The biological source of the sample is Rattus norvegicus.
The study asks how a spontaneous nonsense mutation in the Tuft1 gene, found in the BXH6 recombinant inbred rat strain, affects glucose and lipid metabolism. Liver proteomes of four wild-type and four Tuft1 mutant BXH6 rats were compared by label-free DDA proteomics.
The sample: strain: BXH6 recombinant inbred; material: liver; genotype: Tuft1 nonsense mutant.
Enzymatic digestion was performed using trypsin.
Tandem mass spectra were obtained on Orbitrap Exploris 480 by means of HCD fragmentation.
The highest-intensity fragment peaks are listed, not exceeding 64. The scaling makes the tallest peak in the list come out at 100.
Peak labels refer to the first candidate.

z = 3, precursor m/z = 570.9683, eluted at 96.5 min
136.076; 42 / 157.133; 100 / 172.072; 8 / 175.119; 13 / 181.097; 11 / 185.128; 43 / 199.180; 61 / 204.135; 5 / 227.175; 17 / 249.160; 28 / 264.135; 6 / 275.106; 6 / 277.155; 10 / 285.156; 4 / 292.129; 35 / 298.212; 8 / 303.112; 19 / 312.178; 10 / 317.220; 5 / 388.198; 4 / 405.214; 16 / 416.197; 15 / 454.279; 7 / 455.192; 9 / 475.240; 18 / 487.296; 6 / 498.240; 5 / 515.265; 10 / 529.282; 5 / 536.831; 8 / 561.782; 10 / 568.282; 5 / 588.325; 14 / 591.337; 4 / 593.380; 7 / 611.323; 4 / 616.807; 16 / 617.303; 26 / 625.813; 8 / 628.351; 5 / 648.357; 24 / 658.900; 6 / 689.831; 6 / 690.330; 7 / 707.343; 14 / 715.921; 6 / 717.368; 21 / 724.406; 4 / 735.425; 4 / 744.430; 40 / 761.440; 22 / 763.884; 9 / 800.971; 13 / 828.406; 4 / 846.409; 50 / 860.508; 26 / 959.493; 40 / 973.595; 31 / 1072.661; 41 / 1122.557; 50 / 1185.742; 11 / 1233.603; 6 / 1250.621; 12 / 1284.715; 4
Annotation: 175.119: y1, 312.178: y2, 475.240: y3, 588.325: y4, 717.368: y5, 846.409: y6, 959.493: y7, 1122.557: y8, 561.782: y8^2, 1250.621: y9, 625.813: y9^2, 707.343: y10^2, 763.884: y11^2, 185.128: b2, 298.212: b3, 828.406: y6-H2O, 616.807: y9-H2O^2, 617.303: y9-NH3^2, 157.133: a2, 199.180: internal II-CO, 227.175: internal II, 249.160: internal IY-CO, 264.135: internal YQ-CO, 277.155: internal IY, 292.129: internal YQ, 405.214: internal IYQ, 455.192: internal YQY, 136.076: imm. Y
Suggested sequence: AIIYQYIEEIYHR (confident)
Molecular formula: C81H119N19O22
Calculated monoisotopic mass: 1709.8777 Da
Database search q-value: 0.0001
From protein: Squalene synthase (Fdft1, Q02769)
Residues: 336-348
Species: Rattus norvegicus
Residues whose order the peaks leave open: A1-I2